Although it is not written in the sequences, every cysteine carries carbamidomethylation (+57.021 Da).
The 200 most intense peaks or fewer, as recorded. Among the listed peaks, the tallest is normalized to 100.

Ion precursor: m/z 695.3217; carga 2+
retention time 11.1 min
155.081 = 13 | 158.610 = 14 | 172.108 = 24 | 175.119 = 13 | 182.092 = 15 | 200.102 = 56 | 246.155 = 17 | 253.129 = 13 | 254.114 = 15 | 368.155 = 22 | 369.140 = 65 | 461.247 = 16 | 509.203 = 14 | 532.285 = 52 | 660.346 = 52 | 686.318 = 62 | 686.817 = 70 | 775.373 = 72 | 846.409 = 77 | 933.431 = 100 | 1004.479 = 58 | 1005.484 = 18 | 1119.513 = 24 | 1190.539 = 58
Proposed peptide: QAADASADQASQAR (prob. 99%)
Modifications: none; Calculated monoisotopic mass: 1388.6280 Da; Precursor mass error: +0.6 ppm; Matched intensity: 96%; Backbone bonds with an ion: 11 of 13; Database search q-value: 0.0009; Order taken from the database: Q1-A2, S11-Q12
Ion assignments: [(175.119, "y(1)"), (246.155, "y(2)"), (461.247, "y(4)"), (532.285, "y(5)"), (660.346, "y(6)"), (775.373, "y(7)"), (846.409, "y(8)"), (933.431, "y(9)"), (1004.479, "y(10)"), (1119.513, "y(11)"), (1190.539, "y(12)"), (200.102, "b(2)"), (182.092, "b(2)-H2O"), (253.129, "b(3)-H2O"), (254.114, "b(3)-NH3"), (368.155, "b(4)-H2O"), (369.140, "b(4)-NH3"), (172.108, "a(2)"), (686.318, "prec-H2O²⁺"), (686.817, "prec-NH3²⁺"), (1005.484, "y(10) iso1")]

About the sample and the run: The sample: organism: Medusavirus; material: purified virus particles; extract: whole virion proteins, tryptic digest; genome: AP018495. enzyme=trypsin. Mass spectrometer: Q Exactive Plus.